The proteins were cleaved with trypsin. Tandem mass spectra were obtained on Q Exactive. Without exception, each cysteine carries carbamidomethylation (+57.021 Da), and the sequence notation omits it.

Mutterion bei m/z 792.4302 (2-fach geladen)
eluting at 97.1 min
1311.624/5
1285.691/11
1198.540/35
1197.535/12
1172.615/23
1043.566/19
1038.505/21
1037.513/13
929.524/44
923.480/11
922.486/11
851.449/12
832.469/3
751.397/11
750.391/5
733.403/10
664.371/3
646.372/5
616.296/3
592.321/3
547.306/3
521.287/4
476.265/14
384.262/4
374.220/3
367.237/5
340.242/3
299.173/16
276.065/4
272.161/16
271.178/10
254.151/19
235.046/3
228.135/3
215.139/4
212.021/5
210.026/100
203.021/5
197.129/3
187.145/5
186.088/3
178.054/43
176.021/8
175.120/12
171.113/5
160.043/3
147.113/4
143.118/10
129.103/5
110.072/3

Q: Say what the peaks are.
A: 175.120 y(1) +R, 476.265 y(4) +PGF, 547.306 y(5) +A, 646.372 y(6) +V, 733.403 y(7) +S, 832.469 y(8) +V, 929.524 y(9) +P, 1043.566 y(10) +N, 1172.615 y(11) +E, 1285.691 y(12) +I, 186.088 b(3) +GAG, 299.173 b(4) +L, 271.178 a(4)

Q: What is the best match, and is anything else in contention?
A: GAGLIENPVSVAPGFR - 0.99
Apparently also in the isolation window: GLTICDATSAAFAQR (2+, m/z 791.39): 171.113 b(2), 272.161 b(3), 521.287 y(4), 592.321 y(5), 750.391 y(7), 1197.535 y(11)